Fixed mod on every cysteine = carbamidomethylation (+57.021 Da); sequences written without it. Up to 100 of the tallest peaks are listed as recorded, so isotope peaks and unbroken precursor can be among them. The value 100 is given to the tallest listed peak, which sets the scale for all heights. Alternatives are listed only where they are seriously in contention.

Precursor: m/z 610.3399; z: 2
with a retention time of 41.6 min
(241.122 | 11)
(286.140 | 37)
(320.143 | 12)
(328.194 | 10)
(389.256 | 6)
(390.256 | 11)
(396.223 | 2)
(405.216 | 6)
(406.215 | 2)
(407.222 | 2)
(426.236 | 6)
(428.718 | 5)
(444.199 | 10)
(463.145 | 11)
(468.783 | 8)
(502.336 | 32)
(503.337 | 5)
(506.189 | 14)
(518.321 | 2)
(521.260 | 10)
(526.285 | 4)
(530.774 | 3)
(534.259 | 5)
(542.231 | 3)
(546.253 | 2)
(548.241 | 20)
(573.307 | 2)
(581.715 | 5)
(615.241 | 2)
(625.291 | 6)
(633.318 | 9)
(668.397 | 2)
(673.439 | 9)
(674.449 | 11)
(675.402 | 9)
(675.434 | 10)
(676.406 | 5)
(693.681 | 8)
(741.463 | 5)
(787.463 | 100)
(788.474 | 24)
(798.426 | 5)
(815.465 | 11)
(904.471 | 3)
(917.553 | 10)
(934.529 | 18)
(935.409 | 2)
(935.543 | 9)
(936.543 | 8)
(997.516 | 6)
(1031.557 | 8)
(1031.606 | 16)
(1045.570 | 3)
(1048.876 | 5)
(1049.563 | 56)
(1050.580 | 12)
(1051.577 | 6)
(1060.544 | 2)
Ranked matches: {"AVDFN[+0.9840]GILTIR": 0.98}
Calculated monoisotopic mass: 1218.6608 Da; Matched intensity: 45%; Cleavages seen: 7 of 10; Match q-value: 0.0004; Measured neutral mass: 1218.665 Da; Stretches of unproven order: A1-V2, G6-I7, T9-I10
Matched peaks: 286.140 b3+, 389.256 y3+, 502.336 y4+, 503.337 y4+ 13C, 548.241 b5+, 787.463 y7+, 934.529 y8+, 1031.557 y9-H2O+, 1045.570 b10+, 1049.563 y9+

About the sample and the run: The sample is from Ovis aries. Peptides were generated by digestion with trypsin. Instrument: timsTOF Pro.